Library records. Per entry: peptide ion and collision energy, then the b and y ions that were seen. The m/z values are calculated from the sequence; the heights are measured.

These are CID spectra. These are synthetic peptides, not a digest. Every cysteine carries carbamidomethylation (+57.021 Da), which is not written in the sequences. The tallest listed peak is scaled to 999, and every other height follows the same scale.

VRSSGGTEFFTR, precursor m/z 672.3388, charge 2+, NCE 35
(256.177,182) [b2]
(276.167,91) [y2]
(343.209,91) [b3]
(387.691,91) [b8++]
(400.701,545) [y6++]
(423.235,136) [y3]
(429.211,182) [y7++]
(430.241,91) [b4]
(457.722,91) [y8++]
(487.262,136) [b5]
(544.284,318) [b6]
(570.303,954) [y4]
(585.283,182) [b11++]
(622.805,272) [y11++]
(645.331,318) [b7]
(699.346,91) [y5]
(774.374,908) [b8]
(800.394,136) [y6]
(857.415,227) [y7]
(914.437,318) [y8]
(921.442,454) [b9]
(1001.469,409) [y9]
(1068.511,363) [b10]
(1088.501,999) [y10]
(1169.559,272) [b11]

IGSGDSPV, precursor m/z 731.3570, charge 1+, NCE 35
(215.139,69) [y2]
(258.145,14) [b3]
(302.171,153) [y3]
(430.193,389) [b5]
(474.219,28) [y5]
(517.225,999) [b6]
(561.251,402) [y6]
(614.278,139) [b7]
(618.273,139) [y7]

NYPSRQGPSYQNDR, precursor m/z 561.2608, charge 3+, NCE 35
(278.114,80) [b2]
(468.712,160) [y8++]
(702.834,999) [y12++]

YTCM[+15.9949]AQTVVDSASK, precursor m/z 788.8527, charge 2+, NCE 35
(234.145,40) [y2]
(265.118,20) [b2]
(305.182,80) [y3]
(392.214,300) [y4]
(425.149,80) [b3]
(507.241,659) [y5]
(572.184,140) [b4]
(606.309,839) [y6]
(643.221,180) [b5]
(656.797,999) [y12++]
(705.378,340) [y7]
(707.321,340) [y13++]
(771.280,819) [b6]
(806.425,779) [y8]
(872.328,80) [b7]
(934.484,480) [y9]
(971.396,240) [b8]
(1005.521,559) [y10]
(1070.464,180) [b9]
(1152.557,360) [y11]
(1185.491,180) [b10]
(1272.524,40) [b11]
(1312.587,140) [y12]
(1343.561,40) [b12]
(1430.593,40) [b13]

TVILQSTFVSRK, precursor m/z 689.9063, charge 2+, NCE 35
(201.123,148) [b2]
(303.214,111) [y2]
(314.207,518) [b3]
(369.219,19) [y6++]
(390.246,240) [y3]
(412.735,74) [y7++]
(427.292,166) [b4]
(476.764,130) [y8++]
(489.314,389) [y4]
(533.306,296) [y9++]
(555.350,333) [b5]
(589.848,814) [y10++]
(616.854,74) [b11++]
(636.383,647) [y5]
(639.382,148) [y11++]
(642.382,74) [b6]
(737.430,314) [y6]
(743.430,19) [b7]
(824.462,999) [y7]
(890.498,37) [b8]
(952.521,870) [y8]
(989.567,55) [b9]
(1065.605,611) [y9]
(1076.599,55) [b10]
(1178.689,278) [y10]
(1232.700,130) [b11]

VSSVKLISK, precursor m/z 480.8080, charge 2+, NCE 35
(147.113,30) [y1]
(187.108,90) [b2]
(234.145,110) [y2]
(274.140,10) [b3]
(344.242,10) [y6++]
(347.229,50) [y3]
(373.208,60) [b4]
(387.758,659) [y7++]
(431.274,999) [y8++]
(460.313,130) [y4]
(501.303,10) [b5]
(588.408,220) [y5]
(614.387,60) [b6]
(687.476,130) [y6]
(727.471,150) [b7]
(774.508,380) [y7]
(814.503,90) [b8]
(861.540,130) [y8]

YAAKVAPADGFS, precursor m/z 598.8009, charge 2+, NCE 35
(235.108,70) [b2]
(253.118,70) [y2]
(306.145,40) [b3]
(310.140,30) [y3]
(425.167,90) [y4]
(434.240,80) [b4]
(444.235,40) [b9++]
(446.232,20) [y9++]
(472.745,210) [b10++]
(481.751,90) [y10++]
(496.204,160) [y5]
(517.269,100) [y11++]
(533.308,220) [b5]
(546.280,999) [b11++]
(593.257,20) [y6]
(604.345,849) [b6]
(664.294,170) [y7]
(701.398,40) [b7]
(763.362,70) [y8]
(772.435,150) [b8]
(887.462,190) [b9]
(891.457,60) [y9]
(944.484,450) [b10]
(962.494,140) [y10]
(1033.531,20) [y11]
(1091.552,20) [b11]

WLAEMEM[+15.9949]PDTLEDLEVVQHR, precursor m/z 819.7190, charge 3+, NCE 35
(300.171,70) [b2]
(371.208,50) [b3]
(440.236,20) [y3]
(500.250,30) [b4]
(539.305,40) [y4]
(619.330,20) [y10++]
(631.291,30) [b5]
(638.373,40) [y5]
(669.854,20) [y11++]
(727.368,30) [y12++]
(760.333,40) [b6]
(767.416,30) [y6]
(775.894,340) [y13++]
(849.412,160) [y14++]
(880.500,10) [y7]
(907.369,40) [b7]
(913.933,270) [y15++]
(979.453,350) [y16++]
(1043.975,130) [y17++]
(1079.493,999) [y18++]
(1136.035,70) [y19++]
(1142.019,20) [b19++]

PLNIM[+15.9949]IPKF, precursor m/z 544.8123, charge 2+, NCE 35
(166.086,20) [y1]
(211.144,150) [b2]
(294.181,80) [y2]
(325.187,220) [b3]
(326.180,50) [y5++]
(391.234,659) [y3]
(438.271,130) [b4]
(439.744,80) [y7++]
(462.273,60) [b8++]
(496.286,20) [y8++]
(504.318,190) [y4]
(585.307,230) [b5]
(651.353,250) [y5]
(698.391,899) [b6]
(764.438,200) [y6]
(795.443,110) [b7]
(878.480,999) [y7]
(923.538,70) [b8]
(991.565,150) [y8]